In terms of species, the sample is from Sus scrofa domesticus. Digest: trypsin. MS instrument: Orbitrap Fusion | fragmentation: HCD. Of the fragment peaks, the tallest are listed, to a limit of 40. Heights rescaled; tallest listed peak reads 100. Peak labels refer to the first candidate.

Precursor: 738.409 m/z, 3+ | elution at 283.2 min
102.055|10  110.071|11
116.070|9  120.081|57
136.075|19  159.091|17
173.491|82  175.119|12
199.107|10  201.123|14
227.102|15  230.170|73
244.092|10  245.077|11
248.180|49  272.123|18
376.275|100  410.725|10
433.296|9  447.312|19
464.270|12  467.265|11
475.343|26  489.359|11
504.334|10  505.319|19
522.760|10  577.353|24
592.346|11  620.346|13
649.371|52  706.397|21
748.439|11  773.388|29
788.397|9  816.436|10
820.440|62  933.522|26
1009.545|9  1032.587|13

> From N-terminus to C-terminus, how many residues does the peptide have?
Number of residues: 16.

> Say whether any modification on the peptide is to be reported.
Yes. Modification list: a TMT 6/10/11-plex tag on the N-terminus and a TMT 6/10/11-plex tag on K16.

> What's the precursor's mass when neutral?
2212.205 Da, where the mass equals 3 times (m/z − 1.00728).

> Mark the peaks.
imm E (102.055); imm F (120.081); int. VT (201.123); intact tag (230.170); int. EN (244.092); y1 (376.275); b2 (464.270); y2 (505.319); b3 (577.353); y3 (592.346); y4 (649.371); b4 (706.397); y5 (748.439); b5 (820.440); b6 (933.522); y7 (1009.545); b7 (1032.587)

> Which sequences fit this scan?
{"[TMT6plex]-SFLENLVTAFNVGSEK[TMT6plex]": "99%"}

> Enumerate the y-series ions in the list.
y1, y2, y3, y4, y5 and y7.